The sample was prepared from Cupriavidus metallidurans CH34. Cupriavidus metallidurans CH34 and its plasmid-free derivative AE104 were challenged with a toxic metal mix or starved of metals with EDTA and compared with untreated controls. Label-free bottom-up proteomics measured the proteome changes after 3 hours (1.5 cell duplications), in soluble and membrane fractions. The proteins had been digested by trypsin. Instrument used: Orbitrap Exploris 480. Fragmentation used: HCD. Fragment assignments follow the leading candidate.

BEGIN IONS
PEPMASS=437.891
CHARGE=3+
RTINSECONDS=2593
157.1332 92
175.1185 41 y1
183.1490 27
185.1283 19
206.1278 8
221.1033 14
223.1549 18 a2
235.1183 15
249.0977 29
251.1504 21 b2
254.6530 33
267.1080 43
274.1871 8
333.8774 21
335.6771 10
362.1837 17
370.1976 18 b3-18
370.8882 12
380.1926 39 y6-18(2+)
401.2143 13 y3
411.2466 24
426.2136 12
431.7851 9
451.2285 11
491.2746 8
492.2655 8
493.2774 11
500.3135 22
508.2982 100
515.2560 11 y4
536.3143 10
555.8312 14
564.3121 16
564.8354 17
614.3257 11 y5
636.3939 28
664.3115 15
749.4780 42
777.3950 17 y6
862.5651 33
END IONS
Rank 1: HLHFYVNPER (99%)
Chemical formula: C61H86N18O15; Bond coverage: 6 of 9; Organism: Cupriavidus metallidurans